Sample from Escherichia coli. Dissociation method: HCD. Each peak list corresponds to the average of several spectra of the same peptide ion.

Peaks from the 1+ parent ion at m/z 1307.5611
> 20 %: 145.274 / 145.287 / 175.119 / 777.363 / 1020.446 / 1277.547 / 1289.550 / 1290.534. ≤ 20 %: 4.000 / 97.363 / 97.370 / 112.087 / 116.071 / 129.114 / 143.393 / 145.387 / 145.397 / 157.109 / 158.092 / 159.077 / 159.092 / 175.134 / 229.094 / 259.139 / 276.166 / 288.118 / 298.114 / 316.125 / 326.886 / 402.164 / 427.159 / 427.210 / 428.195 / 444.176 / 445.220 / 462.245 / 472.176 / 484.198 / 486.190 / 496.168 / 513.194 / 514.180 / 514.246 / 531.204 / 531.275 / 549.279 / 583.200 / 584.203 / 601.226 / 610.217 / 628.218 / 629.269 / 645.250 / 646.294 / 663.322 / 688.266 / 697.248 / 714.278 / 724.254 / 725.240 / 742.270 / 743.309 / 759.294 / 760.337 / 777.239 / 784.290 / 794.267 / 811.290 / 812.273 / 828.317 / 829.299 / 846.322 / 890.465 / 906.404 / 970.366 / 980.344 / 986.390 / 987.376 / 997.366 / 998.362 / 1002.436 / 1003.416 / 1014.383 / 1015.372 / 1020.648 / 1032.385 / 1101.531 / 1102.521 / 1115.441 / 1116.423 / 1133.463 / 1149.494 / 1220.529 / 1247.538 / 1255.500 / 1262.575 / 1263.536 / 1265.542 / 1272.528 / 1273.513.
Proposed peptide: SAENENNSWTR
Reliability: 99%
Chemical formula: C52H78N18O22; Calculated mass: 1306.5538 Da; Bonds covered: 10 of 10; Source protein: Outer membrane porin C (ompC, P06996); Position in protein: 85-95; Organism: Escherichia coli
Peaks accounted for:
175.119: y1
276.166: y2
462.245: y3
549.279: y4
663.322: y5
777.363: y6
906.404: y7
1020.446: y8
1149.494: y9
1220.529: y10
159.077: b2
288.118: b3
402.164: b4
531.204: b5
645.250: b6
759.294: b7
846.322: b8
157.109: y1-H2O
531.275: y4-H2O
646.294: y5-NH3
760.337: y6-NH3
1002.436: y8-H2O
1003.416: y8-NH3
513.194: b5-H2O
514.180: b5-NH3
628.218: b6-NH3
742.270: b7-NH3
828.317: b8-H2O
829.299: b8-NH3
1014.383: b9-H2O
1015.372: b9-NH3
1115.441: b10-H2O
1116.423: b10-NH3
1289.550: prec-H2O
1290.534: prec-NH3
229.094: internal NN
298.114: internal NNS-H2O
316.125: internal NNS
444.176: internal AENE
472.176: internal NENN
112.087: Imm-R-NH3
129.114: Imm-R
159.092: Imm-W